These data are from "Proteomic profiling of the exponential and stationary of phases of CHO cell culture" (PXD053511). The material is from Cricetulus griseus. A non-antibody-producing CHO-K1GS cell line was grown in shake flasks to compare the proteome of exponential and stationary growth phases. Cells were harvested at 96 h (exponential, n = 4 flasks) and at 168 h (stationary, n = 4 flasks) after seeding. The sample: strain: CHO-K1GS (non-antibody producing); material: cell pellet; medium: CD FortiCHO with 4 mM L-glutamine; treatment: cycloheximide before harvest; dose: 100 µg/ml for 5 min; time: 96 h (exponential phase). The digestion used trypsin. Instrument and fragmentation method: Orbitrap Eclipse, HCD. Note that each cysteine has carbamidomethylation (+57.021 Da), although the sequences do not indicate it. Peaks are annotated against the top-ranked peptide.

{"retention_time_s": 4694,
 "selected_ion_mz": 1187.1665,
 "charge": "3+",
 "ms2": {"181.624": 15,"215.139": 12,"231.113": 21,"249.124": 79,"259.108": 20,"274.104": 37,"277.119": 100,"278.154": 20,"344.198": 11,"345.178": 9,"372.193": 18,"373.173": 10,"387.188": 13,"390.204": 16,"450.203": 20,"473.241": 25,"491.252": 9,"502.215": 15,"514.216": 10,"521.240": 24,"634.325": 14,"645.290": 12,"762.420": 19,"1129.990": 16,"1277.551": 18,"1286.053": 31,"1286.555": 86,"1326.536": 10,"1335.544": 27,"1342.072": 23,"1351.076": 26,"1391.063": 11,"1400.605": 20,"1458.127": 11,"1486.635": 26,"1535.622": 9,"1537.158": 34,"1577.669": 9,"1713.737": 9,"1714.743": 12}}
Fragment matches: 278.154 (y2), 450.203 (y4), 521.240 (y5), 634.325 (y6), 762.420 (y7), 277.119 (b2), 390.204 (b3), 491.252 (b4), 1713.737 (y15-H3PO4), 1286.053 (y23-H3PO4 2+), 1326.536 (y23-NH3 2+), 1391.063 (y24-NH3 2+), 259.108 (b2-H2O), 372.193 (b3-H2O), 473.241 (b4-H2O), 645.290 (b6-H2O), 249.124 (a2), 215.139 (IT internal), 274.104 (TGD internal), 373.173 (EDK internal), 387.188 (ITGD internal), 502.215 (EEDK internal), 514.216 (PTDAE internal), 1286.555 (y23-H3PO4 2+ iso1), 1714.743 (y15-H3PO4 iso1)
Likeliest peptide: EFITGDVEPTDAESAWHS[+79.9663]ENEEEDKLAGDMK (low) / EFITGDVEPTDAES[+79.9663]AWHSENEEEDKLAGDMK (very low) / EFITGDVEPT[+79.9663]DAESAWHSENEEEDKLAGDMK (very low)
These differ only in where the modification sits.
Neutral mass: 3558.478 Da